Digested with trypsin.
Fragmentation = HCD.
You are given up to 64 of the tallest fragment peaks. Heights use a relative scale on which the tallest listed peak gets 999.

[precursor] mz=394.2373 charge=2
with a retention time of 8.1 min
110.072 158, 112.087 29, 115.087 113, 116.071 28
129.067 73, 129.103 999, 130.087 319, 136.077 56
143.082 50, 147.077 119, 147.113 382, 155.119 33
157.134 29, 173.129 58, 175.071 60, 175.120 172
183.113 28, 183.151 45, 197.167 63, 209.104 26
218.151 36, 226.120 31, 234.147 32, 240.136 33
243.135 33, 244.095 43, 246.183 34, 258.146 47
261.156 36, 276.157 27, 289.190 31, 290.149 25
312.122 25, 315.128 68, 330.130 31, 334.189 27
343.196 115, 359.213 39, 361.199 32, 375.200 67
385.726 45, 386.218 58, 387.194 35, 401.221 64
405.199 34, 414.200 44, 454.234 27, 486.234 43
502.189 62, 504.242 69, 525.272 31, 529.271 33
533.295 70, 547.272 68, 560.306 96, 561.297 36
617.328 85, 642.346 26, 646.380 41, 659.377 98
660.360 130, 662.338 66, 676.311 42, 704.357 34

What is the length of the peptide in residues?
Length: 7 residues.

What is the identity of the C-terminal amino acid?
Lysine, K.

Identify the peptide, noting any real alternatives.
KVDQAVK
Conf.: secure

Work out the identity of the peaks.
129.10 [y1-H2O] | 130.09 [y1-NH3] | 147.11 [y1] | 246.18 [y2] | 315.13 [internal-DQA] | 343.20 [b3] | 385.73 [precursor-NH3++] | 414.20 [internal-VDQA] | 454.23 [b4-NH3] | 525.27 [b5-NH3] | 560.31 [y5] | 642.35 [y6-NH3] | 659.38 [y6]